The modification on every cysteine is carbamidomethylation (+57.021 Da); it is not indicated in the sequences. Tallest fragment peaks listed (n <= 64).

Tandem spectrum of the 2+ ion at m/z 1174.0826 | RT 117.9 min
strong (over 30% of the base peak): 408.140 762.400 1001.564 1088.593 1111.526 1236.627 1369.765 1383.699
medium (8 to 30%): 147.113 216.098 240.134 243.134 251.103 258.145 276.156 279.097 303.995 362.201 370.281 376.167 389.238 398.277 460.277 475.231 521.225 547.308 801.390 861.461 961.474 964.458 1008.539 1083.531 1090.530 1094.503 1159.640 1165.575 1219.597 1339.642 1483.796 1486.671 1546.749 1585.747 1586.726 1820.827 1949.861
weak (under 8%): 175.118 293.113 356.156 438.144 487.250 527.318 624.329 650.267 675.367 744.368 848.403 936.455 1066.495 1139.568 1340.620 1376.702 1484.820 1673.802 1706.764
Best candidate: KLGVENCYFPMFVSQSALEK, probability 99%
Formula: C106H163N25O31S2; Monoisotopic mass: 2346.1388 Da; Mass error: +5.0 ppm; Source protein: Bifunctional glutamate/proline--tRNA ligase (EPRS1, P07814); Residues: 1070-1089; Observed mass: 2346.151 Da
Ion assignments:
1236.627: y11
1111.526: b9
762.400: y7
1383.699: y12
1585.747: b13
547.308: y5
389.238: y3
1008.539: y9
964.458: b8
1339.642: b11
258.145: y2-H2O
1486.671: b12
147.113: y1
861.461: y8
216.098: internal SQ
460.277: y4
276.156: y2
243.134: internal LE
1546.749: y13
376.167: internal FPM
1820.827: y15
398.277: b4
1083.531: a9
1219.597: y11-NH3
370.281: a4
1949.861: y16
1094.503: b9-NH3
801.390: b7
1165.575: parent-NH3++
624.329: b6-NH3
1139.568: y10
675.367: y6
1706.764: y14
527.318: b5
936.455: a8
438.144: internal NCY

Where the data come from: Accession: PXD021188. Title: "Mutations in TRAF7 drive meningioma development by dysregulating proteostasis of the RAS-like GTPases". Species sampled: Homo sapiens. Experimental condition: material: primary meningeal cells; extract: tryptic digest, total proteome. The peptides come from proteins digested with trypsin. The measurements were made on Q Exactive HF.